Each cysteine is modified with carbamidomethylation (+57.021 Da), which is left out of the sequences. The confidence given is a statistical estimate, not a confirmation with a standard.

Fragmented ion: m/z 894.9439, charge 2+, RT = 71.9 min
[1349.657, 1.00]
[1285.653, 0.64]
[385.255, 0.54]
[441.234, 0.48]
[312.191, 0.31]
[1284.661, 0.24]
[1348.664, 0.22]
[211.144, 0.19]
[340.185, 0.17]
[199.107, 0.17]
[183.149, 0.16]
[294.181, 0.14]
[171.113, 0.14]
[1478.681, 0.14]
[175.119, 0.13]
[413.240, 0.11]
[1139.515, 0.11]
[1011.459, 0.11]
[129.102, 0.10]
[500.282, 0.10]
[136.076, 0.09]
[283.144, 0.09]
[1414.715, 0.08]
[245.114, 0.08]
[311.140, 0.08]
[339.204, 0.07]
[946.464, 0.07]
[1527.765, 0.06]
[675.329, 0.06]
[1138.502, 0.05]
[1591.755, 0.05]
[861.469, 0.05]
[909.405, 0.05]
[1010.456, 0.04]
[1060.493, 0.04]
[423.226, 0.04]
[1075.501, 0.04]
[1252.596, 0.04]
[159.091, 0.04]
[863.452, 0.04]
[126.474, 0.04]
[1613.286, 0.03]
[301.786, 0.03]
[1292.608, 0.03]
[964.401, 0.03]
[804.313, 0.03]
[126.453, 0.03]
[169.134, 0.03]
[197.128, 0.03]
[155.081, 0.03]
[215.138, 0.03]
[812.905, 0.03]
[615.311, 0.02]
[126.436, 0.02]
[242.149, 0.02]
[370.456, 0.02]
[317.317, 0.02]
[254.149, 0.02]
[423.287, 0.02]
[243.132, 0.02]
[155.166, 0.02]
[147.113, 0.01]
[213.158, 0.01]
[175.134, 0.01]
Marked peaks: 175.119 [y1], 385.255 [y3], 500.282 [y4], 615.311 [y5], 909.405 [y7], 1010.456 [y8], 1138.502 [y9], 1348.664 [y11], 199.107 [b2], 312.191 [b3], 441.234 [b4], 946.464 [y8-CH4SO], 1284.661 [y11-CH4SO], 294.181 [b3-H2O], 423.226 [b4-H2O], 863.452 [b8-NH3], 171.113 [a2], 413.240 [a4], 339.204 [internal PLQ], 340.185 [internal PLE]
Top hit: TPLEPLQTFM(ox)DDPLR, high, 99%
Elemental formula: C79H125N19O26S; Matched intensity: 45%; Cleavages seen: 10 of 14; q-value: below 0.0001; Taxon: Sordaria macrospora; Observed mass: 1787.873 Da

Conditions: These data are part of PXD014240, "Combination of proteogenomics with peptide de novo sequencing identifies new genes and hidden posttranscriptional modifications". The sample was prepared from Sordaria macrospora. The digest was prepared with trypsin.